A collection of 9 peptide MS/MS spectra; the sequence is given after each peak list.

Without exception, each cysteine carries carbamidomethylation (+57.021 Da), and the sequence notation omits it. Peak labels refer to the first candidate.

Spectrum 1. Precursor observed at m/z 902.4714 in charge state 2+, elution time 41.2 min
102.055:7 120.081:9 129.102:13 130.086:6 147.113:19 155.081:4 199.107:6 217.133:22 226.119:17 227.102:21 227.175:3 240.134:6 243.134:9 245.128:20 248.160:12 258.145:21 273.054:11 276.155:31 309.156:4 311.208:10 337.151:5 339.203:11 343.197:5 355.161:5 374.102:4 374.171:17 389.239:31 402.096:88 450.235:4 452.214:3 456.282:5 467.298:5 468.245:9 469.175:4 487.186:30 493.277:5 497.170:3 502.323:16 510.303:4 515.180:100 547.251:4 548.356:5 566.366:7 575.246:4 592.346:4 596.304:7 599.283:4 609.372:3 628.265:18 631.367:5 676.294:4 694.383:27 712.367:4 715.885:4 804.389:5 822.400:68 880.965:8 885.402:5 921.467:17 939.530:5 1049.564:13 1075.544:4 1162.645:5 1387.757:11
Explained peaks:
147.113 y1 +K
248.160 y2 +T
468.245 y4 +GY
596.304 y5 +Q
822.400 y7 +PE
921.467 y8 +V
1049.564 y9 +K
1162.645 y10 +I
1387.757 y13 +PGA
694.383 y13++
129.102 y1-H2O
130.086 y1-NH3
450.235 y4-H2O
804.389 y7-H2O
226.119 int(PGA)
337.151 int(PEQ-H2O)
339.203 int(PGAI)
355.161 int(PEQ)
452.214 int(PEPGA)
467.298 int(PGAIK)
566.366 int(PGAIKV)
575.246 int(PEQGY)
676.294 int(PEQGYT)
102.055 imm. E
120.081 imm. F
Candidate: (carb)-FPEPGAIKVPEQGYTK
Match confidence: 0.99
Not ruled out: none
Theoretical neutral mass: 1802.9203 Da
Precursor error: +4.4 ppm
Observed mass: 1802.928 Da

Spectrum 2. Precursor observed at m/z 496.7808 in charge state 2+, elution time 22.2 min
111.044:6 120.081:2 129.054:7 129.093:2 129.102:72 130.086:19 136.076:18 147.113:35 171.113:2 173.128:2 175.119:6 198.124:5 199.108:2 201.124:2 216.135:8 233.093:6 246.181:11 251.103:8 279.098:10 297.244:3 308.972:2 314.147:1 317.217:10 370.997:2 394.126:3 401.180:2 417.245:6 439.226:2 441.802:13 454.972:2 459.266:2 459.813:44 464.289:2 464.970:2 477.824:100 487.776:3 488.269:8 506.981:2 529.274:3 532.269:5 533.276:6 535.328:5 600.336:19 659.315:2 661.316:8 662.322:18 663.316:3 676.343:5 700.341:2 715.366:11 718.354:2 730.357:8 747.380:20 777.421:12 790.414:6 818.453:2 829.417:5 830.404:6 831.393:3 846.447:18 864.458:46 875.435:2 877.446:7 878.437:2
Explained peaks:
147.113 y1 +K
246.181 y2 +V
317.217 y3 +A
464.289 y4 +F
535.328 y5 +A
777.421 y7 +NQ
864.458 y8 +S
216.135 b2 +KS
529.274 b5 +NQA
676.343 b6 +F
747.380 b7 +A
846.447 b8 +V
129.102 y1-H2O
130.086 y1-NH3
198.124 b2-H2O
199.108 b2-NH3
659.315 b6-NH3
730.357 b7-NH3
829.417 b8-NH3
818.453 a8
487.776 precursor-H2O++
488.269 precursor-NH3++
314.147 int(NQA)
401.180 int(SNQA)
120.081 imm. F
Candidate: KSNQAFAVK
Match confidence: 0.99
Not ruled out: none
Theoretical neutral mass: 991.5451 Da
Precursor error: +2.0 ppm
Observed mass: 991.547 Da

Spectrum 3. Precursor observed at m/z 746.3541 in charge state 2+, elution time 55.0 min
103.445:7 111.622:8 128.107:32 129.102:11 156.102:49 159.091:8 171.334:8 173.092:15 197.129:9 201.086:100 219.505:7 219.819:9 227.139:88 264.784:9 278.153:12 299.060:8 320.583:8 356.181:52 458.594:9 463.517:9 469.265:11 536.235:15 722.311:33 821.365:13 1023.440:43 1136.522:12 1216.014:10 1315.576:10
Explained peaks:
278.153 y2 +MK
536.235 y4 +EE
722.311 y5 +W
1023.440 y8 +SDV
1136.522 y9 +I
156.102 b1 +(ac)-L
227.139 b2 +A
356.181 b3 +E
469.265 b4 +I
129.102 y1-H2O
128.107 a1
173.092 int(AE-CO)
201.086 int(AE)
159.091 imm. W
Candidate: (ac)-LAEISDVWEEMK
Match confidence: 0.99
Not ruled out: none
Theoretical neutral mass: 1490.6963 Da
Precursor error: -1.8 ppm
Observed mass: 1490.694 Da

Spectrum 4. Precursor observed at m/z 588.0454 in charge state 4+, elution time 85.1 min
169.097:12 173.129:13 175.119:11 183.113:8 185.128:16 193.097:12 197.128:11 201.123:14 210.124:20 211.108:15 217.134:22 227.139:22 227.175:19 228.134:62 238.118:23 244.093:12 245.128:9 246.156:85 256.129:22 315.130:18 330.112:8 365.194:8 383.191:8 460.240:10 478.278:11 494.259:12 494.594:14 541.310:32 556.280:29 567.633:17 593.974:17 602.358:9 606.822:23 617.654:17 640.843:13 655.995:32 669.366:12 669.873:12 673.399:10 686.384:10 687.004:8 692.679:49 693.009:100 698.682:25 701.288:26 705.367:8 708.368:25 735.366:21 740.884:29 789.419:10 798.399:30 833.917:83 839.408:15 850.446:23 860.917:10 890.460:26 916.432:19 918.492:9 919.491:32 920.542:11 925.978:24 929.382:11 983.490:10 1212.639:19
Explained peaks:
175.119 y1 +R
246.156 y2 +A
602.358 y5 +LKD
673.399 y6 +A
640.843 y11++
705.367 y12++ +E
740.884 y13++ +A
494.259 y13+++
798.399 y14++ +D
833.917 y15++ +A
556.280 y15+++
890.460 y16++ +I
593.974 y16+++
925.978 y17++ +A
617.654 y17+++
983.490 y18++ +D
655.995 y18+++
698.682 y19+++ +Q
256.129 b2 +(ac)-NV
238.118 b2-H2O
228.134 a2
185.128 int(AI)
244.093 int(QD)
315.130 int(QDA)
494.594 y13+++ isotope
Candidate: (ac)-NVQDAIADAEQRGEHALKDAR
Match confidence: 0.99
Not ruled out: none
Theoretical neutral mass: 2348.1469 Da
Precursor error: +2.4 ppm
Observed mass: 2348.152 Da

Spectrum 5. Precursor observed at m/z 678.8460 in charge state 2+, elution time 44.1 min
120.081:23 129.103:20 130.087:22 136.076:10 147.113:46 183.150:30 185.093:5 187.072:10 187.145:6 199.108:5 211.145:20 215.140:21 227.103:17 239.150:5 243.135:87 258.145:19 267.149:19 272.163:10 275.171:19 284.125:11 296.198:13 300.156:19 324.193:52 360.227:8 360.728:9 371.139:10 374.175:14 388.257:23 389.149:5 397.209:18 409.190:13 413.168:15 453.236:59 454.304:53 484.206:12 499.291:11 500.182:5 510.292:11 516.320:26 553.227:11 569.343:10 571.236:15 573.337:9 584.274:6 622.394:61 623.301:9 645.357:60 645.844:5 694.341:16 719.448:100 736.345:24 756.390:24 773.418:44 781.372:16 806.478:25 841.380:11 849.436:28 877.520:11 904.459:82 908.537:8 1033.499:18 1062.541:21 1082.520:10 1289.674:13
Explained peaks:
147.113 y1 +K
275.171 y2 +Q
388.257 y3 +L
516.320 y4 +Q
645.357 y5 +E
773.418 y6 +Q
904.459 y7 +M
1033.499 y8 +E
324.193 b3 +(pyro)-QVL
453.236 b4 +E
584.274 b5 +M
841.380 b7 +QE
1082.520 b9 +QL
129.103 y1-H2O
130.087 y1-NH3
258.145 y2-NH3
499.291 y4-NH3
756.390 y6-NH3
296.198 a3
371.139 int(EMQ-H2O)
374.175 int(LEM)
389.149 int(EMQ)
Candidate: (pyro)-QVLEMQEQLQK
Match confidence: 0.99
Not ruled out: none
Theoretical neutral mass: 1355.6755 Da
Precursor error: +1.4 ppm
Observed mass: 1355.677 Da

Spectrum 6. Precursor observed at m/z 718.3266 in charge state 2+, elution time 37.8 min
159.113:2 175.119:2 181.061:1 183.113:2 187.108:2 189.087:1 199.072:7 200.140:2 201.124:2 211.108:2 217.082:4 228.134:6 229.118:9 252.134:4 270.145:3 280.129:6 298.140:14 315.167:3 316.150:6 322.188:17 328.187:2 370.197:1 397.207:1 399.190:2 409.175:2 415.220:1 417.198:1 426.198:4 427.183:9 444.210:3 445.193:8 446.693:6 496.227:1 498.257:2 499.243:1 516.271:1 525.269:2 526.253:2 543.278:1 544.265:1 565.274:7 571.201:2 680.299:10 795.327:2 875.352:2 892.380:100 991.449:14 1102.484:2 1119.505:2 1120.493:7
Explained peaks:
175.119 y1 +R
322.188 y2 +F
565.274 y4 +QD
680.299 y5 +D
795.327 y6 +D
892.380 y7 +P
446.693 y7++
991.449 y8 +V
496.227 y8++
1119.505 y9 +Q
217.082 b2 +ES
316.150 b3 +V
444.210 b4 +Q
543.278 b5 +V
875.352 y7-NH3
1102.484 y9-NH3
199.072 b2-H2O
298.140 b3-H2O
426.198 b4-H2O
427.183 b4-NH3
525.269 b5-H2O
526.253 b5-NH3
189.087 a2
159.113 int(SV-CO)
187.108 int(SV)
200.140 int(VQ-CO)
228.134 int(VQ)
315.167 int(SVQ)
571.201 int(PDDQD)
Candidate: ESVQVPDDQDFR picked at isotope +1
Match confidence: 0.85
Not ruled out: something unlisted, 0.15
Theoretical neutral mass: 1433.6423 Da
Observed mass: 1434.639 Da (M+1 peak)

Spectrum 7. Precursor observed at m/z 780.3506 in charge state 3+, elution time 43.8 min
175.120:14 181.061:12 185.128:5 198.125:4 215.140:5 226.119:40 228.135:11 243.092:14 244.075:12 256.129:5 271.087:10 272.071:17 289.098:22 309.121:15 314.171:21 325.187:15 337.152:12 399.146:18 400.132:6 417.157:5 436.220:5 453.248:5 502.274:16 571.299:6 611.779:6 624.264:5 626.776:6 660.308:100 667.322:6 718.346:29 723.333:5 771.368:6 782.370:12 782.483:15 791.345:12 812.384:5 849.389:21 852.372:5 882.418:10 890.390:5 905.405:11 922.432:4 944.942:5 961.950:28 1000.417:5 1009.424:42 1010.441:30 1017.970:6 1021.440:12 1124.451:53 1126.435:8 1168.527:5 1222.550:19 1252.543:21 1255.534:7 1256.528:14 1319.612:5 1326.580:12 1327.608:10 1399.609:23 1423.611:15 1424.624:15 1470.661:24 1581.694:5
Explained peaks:
175.120 y1 +R
502.274 y4 +QQA
718.346 y6 +SE
849.389 y7 +M
1009.424 y8 +C
1124.451 y9 +D
1252.543 y10 +K
626.776 y10++
1399.609 y11 +F
1470.661 y12 +A
961.950 y16++
289.098 b2 +QC
417.157 b3 +Q
1581.694 y13-NH3
791.345 y13-NH3++
271.087 b2-H2O
272.071 b2-NH3
399.146 b3-H2O
400.132 b3-NH3
624.264 b5-H2O
723.333 b6-H2O
852.372 b7-NH3
922.432 b8-H2O
198.125 int(QP-CO)
226.119 int(QP)
228.135 int(QV)
325.187 int(PQV)
453.248 int(QPQV)
Candidate: QCQPQVQAFKDCMSEQQAR
Match confidence: 0.99
Not ruled out: none
Theoretical neutral mass: 2338.0253 Da
Precursor error: +2.0 ppm
Observed mass: 2338.030 Da

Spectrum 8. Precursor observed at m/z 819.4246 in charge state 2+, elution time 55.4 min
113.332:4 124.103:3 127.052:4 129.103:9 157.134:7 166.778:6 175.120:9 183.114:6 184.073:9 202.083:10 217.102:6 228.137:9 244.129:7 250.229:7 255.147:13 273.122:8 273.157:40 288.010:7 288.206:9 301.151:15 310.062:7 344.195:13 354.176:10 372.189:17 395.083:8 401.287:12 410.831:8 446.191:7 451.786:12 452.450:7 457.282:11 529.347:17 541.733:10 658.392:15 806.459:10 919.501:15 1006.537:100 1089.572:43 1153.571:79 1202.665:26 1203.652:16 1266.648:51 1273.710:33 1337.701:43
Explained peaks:
175.120 y1 +R
288.206 y2 +L
401.287 y3 +L
529.347 y4 +Q
658.392 y5 +E
919.501 y7 +NF
1006.537 y8 +S
1153.571 y9 +M(ox)
1266.648 y10 +L
1337.701 y11 +A
202.083 b3 +GSG
301.151 b4 +V
372.189 b5 +A
1089.572 y9-CH4SO
127.052 b2-H2O
184.073 b3-H2O
354.176 b5-H2O
273.157 a4
344.195 a5
228.137 int(GVA)
244.129 int(SGV)
Candidate: GSGVALM(ox)SNFEQLLR
Match confidence: 0.99
Not ruled out: none
Theoretical neutral mass: 1636.8243 Da
Precursor error: +6.3 ppm
Observed mass: 1636.835 Da

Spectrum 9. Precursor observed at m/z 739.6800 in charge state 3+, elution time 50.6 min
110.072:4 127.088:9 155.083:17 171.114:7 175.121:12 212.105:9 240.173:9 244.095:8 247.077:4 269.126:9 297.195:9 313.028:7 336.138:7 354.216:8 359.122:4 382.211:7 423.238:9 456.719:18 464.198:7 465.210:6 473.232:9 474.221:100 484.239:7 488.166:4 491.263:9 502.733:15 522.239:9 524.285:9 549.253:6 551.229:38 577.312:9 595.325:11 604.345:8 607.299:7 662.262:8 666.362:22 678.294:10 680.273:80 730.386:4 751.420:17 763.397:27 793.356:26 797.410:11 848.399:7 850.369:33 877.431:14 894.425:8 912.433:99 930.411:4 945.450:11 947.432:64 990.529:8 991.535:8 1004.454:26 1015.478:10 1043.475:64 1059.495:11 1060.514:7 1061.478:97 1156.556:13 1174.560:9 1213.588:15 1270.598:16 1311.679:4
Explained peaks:
175.121 y1 +R
464.198 y3 +Q(deam)C
551.229 y4 +S
680.273 y5 +E
793.356 y6 +I
850.369 y7 +G
947.432 y8 +P
474.221 y8++
1004.454 y9 +G
502.733 y9++
1061.478 y10 +G
1174.560 y11 +L
423.238 b4
524.285 b5 +T
595.325 b6 +A
666.362 b7 +A
797.410 b8 +M
912.433 b9 +D
456.719 b9++
1043.475 b10 +M
522.239 b10++
1156.556 b11 +L
1213.588 b12 +G
607.299 b12++
1270.598 b13 +G
877.431 b18++
662.262 y5-H2O
930.411 y8-NH3
465.210 y8-H2O++
155.083 b2-H2O
577.312 b6-H2O
894.425 b9-H2O
1015.478 a10
171.114 int(LG)
212.105 int(GGP)
247.077 int(MD)
269.126 int(GGPG)
110.072 imm. H
Candidate: TAIHTAAMDMLGGPGIESQ(deam)CR
Match confidence: 0.99
Not ruled out: none
Theoretical neutral mass: 2216.0024 Da
Precursor error: +7.1 ppm
Observed mass: 2216.018 Da

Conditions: Sample source (organism): Homo sapiens. Digestion of the proteins employed trypsin. Tandem mass spectra were obtained by HCD.